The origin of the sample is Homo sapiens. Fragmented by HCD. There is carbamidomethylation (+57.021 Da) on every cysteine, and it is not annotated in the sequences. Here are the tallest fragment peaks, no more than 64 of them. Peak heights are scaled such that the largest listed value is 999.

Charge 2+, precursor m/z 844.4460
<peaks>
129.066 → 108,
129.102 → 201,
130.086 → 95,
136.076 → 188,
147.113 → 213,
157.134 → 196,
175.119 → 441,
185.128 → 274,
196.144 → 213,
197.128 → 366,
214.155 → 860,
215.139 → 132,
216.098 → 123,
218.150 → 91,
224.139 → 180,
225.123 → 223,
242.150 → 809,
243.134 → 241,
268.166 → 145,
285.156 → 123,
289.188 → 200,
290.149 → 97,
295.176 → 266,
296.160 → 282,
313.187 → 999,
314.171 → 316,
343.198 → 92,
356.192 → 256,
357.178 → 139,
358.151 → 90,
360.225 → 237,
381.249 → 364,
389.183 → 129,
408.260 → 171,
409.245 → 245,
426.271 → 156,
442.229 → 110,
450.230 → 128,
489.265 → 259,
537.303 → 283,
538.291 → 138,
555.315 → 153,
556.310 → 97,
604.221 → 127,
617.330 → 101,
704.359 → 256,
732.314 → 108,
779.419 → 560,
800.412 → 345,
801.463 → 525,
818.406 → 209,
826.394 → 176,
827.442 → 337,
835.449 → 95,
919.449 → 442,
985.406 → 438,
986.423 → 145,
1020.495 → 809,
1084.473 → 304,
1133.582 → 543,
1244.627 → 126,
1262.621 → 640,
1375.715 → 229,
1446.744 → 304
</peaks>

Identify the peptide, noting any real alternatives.
QLAIEITTNSQEAAAK (confidence 99%)

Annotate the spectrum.
* 129.102 = y1-H2O
* 130.086 = y1-NH3
* 147.113 = y1
* 157.134 = int LA-CO
* 185.128 = int LA
* 197.128 = int IT-H2O
* 214.155 = a2
* 215.139 = int IT
* 216.098 = int TN
* 218.150 = y2
* 224.139 = b2-H2O
* 225.123 = b2-NH3
* 242.150 = b2
* 243.134 = int IE
* 289.188 = y3
* 295.176 = b3-H2O
* 296.160 = b3-NH3
* 313.187 = b3
* 314.171 = int AIE
* 343.198 = y4-NH3
* 360.225 = y4
* 408.260 = b4-H2O
* 409.245 = b4-NH3
* 426.271 = b4
* 489.265 = y5
* 537.303 = b5-H2O
* 538.291 = b5-NH3
* 555.315 = b5
* 617.330 = y6
* 704.359 = y7
* 818.406 = y8
* 835.449 = p-H2O++
* 919.449 = y9
* 1020.495 = y10
* 1133.582 = y11
* 1244.627 = y12-H2O
* 1262.621 = y12
* 1375.715 = y13
* 1446.744 = y14